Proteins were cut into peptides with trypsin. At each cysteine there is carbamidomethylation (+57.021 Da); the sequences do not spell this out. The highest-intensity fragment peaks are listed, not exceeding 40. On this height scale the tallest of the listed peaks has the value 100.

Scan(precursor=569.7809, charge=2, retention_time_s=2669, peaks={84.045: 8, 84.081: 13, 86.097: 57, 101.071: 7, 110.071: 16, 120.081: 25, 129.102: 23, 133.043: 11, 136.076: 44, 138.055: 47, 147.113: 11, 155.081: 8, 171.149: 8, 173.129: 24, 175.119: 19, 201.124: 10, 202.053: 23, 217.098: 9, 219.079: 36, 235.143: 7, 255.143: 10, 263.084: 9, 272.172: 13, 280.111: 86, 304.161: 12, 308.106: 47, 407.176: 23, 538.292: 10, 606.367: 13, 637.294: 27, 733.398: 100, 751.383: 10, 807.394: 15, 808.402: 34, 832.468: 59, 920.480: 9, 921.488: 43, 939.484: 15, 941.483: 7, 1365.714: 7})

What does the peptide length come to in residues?
Number of residues: 10.

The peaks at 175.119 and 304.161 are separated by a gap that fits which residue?
The gap comes to 129.042. The residue that fits is glutamate (E), residue mass 129.043.

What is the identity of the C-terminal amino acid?
R (arginine).

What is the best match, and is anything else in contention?
* AM[Oxidation]LGIGFEER - 99%

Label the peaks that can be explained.
84.045  immonium E-H2O
86.097  immonium L/I
120.081  immonium F
155.081  b(2)-CH4SO
175.119  y(1)
219.079  b(2)
304.161  y(2)
637.294  y(5)
807.394  y(7)
920.480  y(8)

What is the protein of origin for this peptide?
NECAP PHear domain-containing protein (SMACR_01797, A0A8S9A892), residues 131 to 140.

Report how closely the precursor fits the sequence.
Calculated m/z: 569.7817; error: -1.4 ppm.

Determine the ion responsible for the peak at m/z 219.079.
m/z 219.079 corresponds to b(2), i.e. the first 2 residues (AM), charge 1+.